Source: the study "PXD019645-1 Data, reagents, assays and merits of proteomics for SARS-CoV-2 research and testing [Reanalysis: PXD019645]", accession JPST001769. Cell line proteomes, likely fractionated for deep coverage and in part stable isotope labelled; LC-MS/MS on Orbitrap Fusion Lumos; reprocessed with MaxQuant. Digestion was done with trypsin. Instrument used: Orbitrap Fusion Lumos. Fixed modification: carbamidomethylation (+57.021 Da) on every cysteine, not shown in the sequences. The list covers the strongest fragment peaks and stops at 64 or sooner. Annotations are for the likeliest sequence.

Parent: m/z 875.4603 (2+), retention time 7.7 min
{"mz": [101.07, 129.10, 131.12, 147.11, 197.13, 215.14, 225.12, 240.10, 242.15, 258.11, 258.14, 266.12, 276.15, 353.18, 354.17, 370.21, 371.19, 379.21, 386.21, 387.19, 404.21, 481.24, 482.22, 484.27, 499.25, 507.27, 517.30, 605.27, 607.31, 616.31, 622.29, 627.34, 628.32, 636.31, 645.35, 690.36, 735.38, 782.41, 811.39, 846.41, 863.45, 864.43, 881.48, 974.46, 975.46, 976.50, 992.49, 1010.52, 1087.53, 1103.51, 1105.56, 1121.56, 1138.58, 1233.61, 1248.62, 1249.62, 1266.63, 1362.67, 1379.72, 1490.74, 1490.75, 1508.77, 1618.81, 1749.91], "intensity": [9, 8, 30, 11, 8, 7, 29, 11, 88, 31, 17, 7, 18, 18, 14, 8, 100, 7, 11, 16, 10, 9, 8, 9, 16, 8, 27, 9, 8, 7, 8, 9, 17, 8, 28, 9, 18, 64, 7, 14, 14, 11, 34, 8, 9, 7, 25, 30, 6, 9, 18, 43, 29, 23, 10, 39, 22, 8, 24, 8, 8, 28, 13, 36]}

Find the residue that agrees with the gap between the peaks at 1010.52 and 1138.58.
Taking the difference yields 128.06, in agreement with glutamine (Q), residue mass 128.06.

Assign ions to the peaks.
147.11: y1 +K; 276.15: y2 +E; 404.21: y3 +Q; 517.30: y4 +L; 645.35: y5 +Q; 782.41: y6 +H; 881.48: y7 +V; 1010.52: y8 +E; 1138.58: y9 +Q; 1266.63: y10 +Q; 1379.72: y11 +L; 1508.77: y12 +E; 242.15: b2 +IQ; 371.19: b3 +E; 484.27: b4 +L; 1105.56: b9; 1233.61: b10 +Q; 129.10: y1-H2O; 258.14: y2-H2O; 386.21: y3-H2O; 387.19: y3-NH3; 627.34: y5-H2O; 628.32: y5-NH3; 1121.56: y9-NH3; 1248.62: y10-H2O; 1249.62: y10-NH3; 1490.75: y12-H2O; 1618.81: y13-H2O; 225.12: b2-NH3; 353.18: b3-H2O; 354.17: b3-NH3; 1749.91: p; 240.10: int. QE-H2O; 258.11: int. QE; 266.12: int. HQ; 370.21: int. LQQ; 379.21: int. HQL; 499.25: int. QELQ; 507.27: int. HQLQ; 101.07: imm Q

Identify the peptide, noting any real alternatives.
IQELQQEVHQLQEK - high, 99%

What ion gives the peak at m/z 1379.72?
The peak at m/z 1379.72 is y11: the last 11 residues (LQQEVHQLQEK), charge 1+.

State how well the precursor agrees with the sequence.
Expected m/z 875.4601; deviation +0.2 ppm.

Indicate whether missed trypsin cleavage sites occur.
Zero missed sites.